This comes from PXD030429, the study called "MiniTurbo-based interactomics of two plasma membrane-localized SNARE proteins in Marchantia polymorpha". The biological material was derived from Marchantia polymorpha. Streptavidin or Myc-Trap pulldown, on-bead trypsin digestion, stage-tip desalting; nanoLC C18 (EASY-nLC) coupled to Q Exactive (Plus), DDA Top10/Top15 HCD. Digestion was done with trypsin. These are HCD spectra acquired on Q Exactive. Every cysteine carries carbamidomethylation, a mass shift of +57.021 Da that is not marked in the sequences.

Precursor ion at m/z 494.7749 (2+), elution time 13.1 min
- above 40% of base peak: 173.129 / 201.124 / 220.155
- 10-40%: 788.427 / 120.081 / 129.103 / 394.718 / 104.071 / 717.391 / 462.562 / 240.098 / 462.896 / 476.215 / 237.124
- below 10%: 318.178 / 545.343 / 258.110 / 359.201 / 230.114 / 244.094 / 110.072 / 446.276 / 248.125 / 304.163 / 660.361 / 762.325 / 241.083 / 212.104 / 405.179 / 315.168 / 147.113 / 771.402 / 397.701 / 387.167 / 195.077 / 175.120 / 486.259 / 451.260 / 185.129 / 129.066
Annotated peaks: 147.113 -> y1 | 318.178 -> y3 | 446.276 -> y4 | 545.343 -> y5 | 717.391 -> y7 | 359.201 -> y7^2 | 788.427 -> y8 | 394.718 -> y8^2 | 451.260 -> y9^2 | 201.124 -> b2 | 129.103 -> y1-H2O | 771.402 -> y8-NH3 | 173.129 -> a2 | 486.259 -> parent-NH3^2 | 129.066 -> internal AG | 185.129 -> internal LA | 244.094 -> internal AGD
Possible sequences:
  SLAGDVKNGK [very high]
PTMs: none
Monoisotopic mass: 987.5349 Da
Precursor mass error: +0.3 ppm
Explained intensity: 59%
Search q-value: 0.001
Neutral mass: 987.535 Da
Residues whose order the peaks leave open: G4-D5, N8-G9